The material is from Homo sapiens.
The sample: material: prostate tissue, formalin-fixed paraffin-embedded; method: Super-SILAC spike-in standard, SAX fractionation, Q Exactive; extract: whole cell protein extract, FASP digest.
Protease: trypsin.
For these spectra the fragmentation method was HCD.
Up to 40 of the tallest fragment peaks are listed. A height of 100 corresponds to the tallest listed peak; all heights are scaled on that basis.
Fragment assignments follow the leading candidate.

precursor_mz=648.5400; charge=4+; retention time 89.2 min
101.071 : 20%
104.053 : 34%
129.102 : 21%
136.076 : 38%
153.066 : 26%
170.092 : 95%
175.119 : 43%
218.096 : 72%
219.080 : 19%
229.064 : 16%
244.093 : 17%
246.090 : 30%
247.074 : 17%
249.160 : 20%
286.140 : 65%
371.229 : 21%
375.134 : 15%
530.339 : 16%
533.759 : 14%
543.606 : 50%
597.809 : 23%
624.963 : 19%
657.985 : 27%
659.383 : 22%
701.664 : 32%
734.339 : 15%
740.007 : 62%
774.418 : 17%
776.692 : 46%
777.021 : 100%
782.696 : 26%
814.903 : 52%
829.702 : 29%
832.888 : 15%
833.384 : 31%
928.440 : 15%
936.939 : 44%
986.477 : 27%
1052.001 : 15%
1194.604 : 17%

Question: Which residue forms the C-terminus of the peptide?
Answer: Arginine, written R.

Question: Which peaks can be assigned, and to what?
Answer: 218.10 -> a2; 740.01 -> y17+++; 814.90 -> y12++; 543.61 -> y12+++; 936.94 -> y14++; 175.12 -> y1; 136.08 -> Imm-Y; 104.05 -> Imm-M; 701.66 -> y16+++; 246.09 -> b2; 986.48 -> y15++; 657.99 -> y15+++; 782.70 -> y18+++; 597.81 -> y9++; 659.38 -> y5; 101.07 -> Imm-Q; 624.96 -> y14+++; 219.08 -> int(DM-CO); 247.07 -> int(DM); 244.09 -> int(QD); 1194.60 -> y9; 229.06 -> b2-NH3; 530.34 -> y4; 375.13 -> int(MQD); 1052.00 -> y16++; 533.76 -> y8++

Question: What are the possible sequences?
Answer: NMQDMVEDYRN(+0.98)KYEDEINKR, probability 99%